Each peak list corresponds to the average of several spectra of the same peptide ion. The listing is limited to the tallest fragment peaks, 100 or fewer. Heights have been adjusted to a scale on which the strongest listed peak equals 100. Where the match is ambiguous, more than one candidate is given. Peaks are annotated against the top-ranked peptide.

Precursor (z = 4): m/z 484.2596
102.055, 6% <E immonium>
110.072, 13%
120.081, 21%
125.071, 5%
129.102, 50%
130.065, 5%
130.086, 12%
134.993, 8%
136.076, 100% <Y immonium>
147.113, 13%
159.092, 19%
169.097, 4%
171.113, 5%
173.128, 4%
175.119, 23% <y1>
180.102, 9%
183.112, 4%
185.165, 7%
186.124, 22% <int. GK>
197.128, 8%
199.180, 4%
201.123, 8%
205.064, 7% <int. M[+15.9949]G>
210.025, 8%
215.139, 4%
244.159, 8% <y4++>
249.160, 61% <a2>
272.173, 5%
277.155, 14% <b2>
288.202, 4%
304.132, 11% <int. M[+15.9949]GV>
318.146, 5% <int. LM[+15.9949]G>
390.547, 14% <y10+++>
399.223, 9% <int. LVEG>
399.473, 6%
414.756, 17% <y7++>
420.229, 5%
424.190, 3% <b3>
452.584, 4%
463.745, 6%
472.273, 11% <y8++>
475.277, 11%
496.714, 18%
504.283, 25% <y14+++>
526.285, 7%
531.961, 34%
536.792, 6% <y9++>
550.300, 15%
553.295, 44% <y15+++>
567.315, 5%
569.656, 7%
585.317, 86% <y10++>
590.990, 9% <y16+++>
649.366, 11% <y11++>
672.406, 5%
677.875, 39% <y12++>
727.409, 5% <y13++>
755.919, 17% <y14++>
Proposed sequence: YLM[+15.9949]GVGKPEDLVEGVRR - near certain
Modifications: oxidation on M3
Elemental formula: C84H140N24O26S
Calculated monoisotopic mass: 1933.0091 Da
Bonds covered: 12 of 16
Protein match: Queuine tRNA-ribosyltransferase (tgt, P0A847)
Position in protein: 242-258
Order taken from the database: L11-E13, G14-R16

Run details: The sample was taken from Escherichia coli. Precursor fragmentation: HCD.